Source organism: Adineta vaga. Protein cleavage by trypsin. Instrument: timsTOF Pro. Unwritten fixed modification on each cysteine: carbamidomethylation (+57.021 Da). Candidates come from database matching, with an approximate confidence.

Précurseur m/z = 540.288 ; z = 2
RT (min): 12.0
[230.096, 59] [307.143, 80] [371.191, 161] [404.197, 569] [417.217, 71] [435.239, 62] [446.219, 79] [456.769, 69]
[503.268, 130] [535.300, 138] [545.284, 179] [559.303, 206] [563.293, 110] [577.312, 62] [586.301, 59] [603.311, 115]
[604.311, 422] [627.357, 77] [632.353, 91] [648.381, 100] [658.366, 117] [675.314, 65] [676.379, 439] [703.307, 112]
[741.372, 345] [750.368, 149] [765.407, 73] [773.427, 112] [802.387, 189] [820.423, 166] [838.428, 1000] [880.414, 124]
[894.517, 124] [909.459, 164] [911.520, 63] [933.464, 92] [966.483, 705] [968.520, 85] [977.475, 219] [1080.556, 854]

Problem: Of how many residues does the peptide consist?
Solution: 10 residues long.

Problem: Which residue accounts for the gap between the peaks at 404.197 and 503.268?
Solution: The residue mass of valine (V) is 99.068, which matches the gap of 99.071.

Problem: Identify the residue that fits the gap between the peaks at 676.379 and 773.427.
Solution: The spacing of 97.048 matches proline (P), whose residue mass is 97.053.

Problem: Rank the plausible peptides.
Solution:
1. IGAPHTVPCK: near certain, 99%

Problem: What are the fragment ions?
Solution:
307.143 y2
371.191 y6++
404.197 y3
435.239 internal PHTV
503.268 y4
559.303 b6-H2O
577.312 b6
586.301 y5-H2O
604.311 y5
648.381 a7
658.366 b7-H2O
676.379 b7
741.372 y6
773.427 b8
820.423 y7-H2O
838.428 y7
909.459 y8
933.464 b9
966.483 y9

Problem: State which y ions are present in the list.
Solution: y2, y3, y4, y5, y6, y7, y8 and y9.

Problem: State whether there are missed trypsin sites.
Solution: It has none.

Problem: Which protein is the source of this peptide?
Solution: Small ribosomal subunit protein uS5 (XAT740_LOCUS31026, A0A815GNE5, Adineta ricciae), residues 181 to 190 (not unique: other genes encoding it, 9).

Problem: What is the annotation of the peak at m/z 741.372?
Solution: The peak at m/z 741.372 belongs to y6, i.e. the last 6 residues (HTVPCK), charge 1+.